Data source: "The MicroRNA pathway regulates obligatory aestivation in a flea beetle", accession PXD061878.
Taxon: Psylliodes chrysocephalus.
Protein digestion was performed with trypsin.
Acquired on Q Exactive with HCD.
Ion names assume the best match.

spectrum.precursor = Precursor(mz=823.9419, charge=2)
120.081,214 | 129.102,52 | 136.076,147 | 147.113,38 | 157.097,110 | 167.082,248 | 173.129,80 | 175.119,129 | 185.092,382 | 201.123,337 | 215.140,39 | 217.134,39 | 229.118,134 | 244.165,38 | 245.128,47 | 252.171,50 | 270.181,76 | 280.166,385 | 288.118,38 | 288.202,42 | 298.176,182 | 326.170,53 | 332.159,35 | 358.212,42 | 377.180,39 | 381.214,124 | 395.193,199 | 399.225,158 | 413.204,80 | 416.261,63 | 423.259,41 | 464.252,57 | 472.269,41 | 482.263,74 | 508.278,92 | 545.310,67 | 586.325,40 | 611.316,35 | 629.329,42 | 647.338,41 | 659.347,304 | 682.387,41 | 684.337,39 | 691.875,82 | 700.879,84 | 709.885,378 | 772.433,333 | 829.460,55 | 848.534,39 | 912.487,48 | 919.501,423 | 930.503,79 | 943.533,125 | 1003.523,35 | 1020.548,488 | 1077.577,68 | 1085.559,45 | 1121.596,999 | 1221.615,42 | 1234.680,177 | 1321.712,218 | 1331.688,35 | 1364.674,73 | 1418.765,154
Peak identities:
  175.119 y1 +R
  288.202 y2 +L
  416.261 y3 +Q
  545.310 y4 +E
  659.347 y5 +N
  772.433 y6 +I
  919.501 y7 +F
  1020.548 y8 +T
  1121.596 y9 +T
  1234.680 y10 +I
  1321.712 y11 +S
  1418.765 y12 +P
  709.885 y12^2
  229.118 b2 +DL
  326.170 b3 +P
  413.204 b4 +S
  1003.523 y8-17
  700.879 y12-18^2
  395.193 b4-18
  508.278 b5-18
  1085.559 b10-17
  201.123 a2
  298.176 a3
  157.097 internal PS-28
  167.082 internal PS-18
  185.092 internal PS
  215.140 internal IT
  399.225 internal PSIT
  647.338 internal PSITTF
  120.081 Imm-F
Match: DLPSITTFINEQLR
Est. probability: 0.99
Mods: none | Calculated mass: 1645.8675 Da | Bond coverage: 12 of 13 | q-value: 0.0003 | Residues the ladder does not order: D1-L2